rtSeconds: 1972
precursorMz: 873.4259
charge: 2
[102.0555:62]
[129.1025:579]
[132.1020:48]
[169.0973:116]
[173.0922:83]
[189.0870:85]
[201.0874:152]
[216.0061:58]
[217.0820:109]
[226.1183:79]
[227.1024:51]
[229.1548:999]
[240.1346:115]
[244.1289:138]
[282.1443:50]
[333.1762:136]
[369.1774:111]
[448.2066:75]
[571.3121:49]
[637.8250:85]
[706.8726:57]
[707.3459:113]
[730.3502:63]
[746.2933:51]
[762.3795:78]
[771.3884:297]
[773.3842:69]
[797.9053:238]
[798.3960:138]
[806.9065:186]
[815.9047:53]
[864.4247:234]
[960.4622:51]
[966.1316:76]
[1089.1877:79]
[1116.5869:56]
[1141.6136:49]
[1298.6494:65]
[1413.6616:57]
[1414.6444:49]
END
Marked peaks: b13++ 771.3884, b14-H2O++ 797.9053, parent-H2O++ 864.4247, b14++ 806.9065, b2 201.0874, int(DK) 244.1289, b14-NH3++ 798.3960, y3 333.1762, b12++ 707.3459, y10++ 637.8250, a2 173.0922, b13-H2O++ 762.3795, y4 448.2066, y13++ 773.3842, b11 1298.6494, a1 102.0555, b12 1413.6616, b3-H2O 282.1443
Likeliest peptide: EAVGDWRKNIEDKAD (90%)
Chemical formula: C74H116N22O27 | Precursor mass error: -0.4 ppm | Explained intensity: 43% | Protein match: Troponin I (B9VJM2) | Position in protein: 149-163 | Stretches of unproven order: E1-A2, V3-D5, W6-E11

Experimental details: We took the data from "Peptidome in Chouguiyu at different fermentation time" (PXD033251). This sample is of Siniperca chuatsi origin. The study profiles the peptidome of Chouguiyu, a traditional fermented mandarin fish, after 0, 4 and 8 days of fermentation, with three samples per time point. It aims to identify ACE inhibitory peptides, their precursor proteins, and the microbes whose proteases may form them. Fish homogenised in 0.01 M HCl, ethanol precipitation of protein, desalting, lyophilisation, Oasis HLB and MCX cleanup; Easy-nLC 1200 C18 90 min gradient, Q Exactive HF-X positive mode, m/z 350-1500, data-dependent top-20 MS/MS. No enzymatic digestion preceded the measurement of these peptides. Fragmentation: HCD.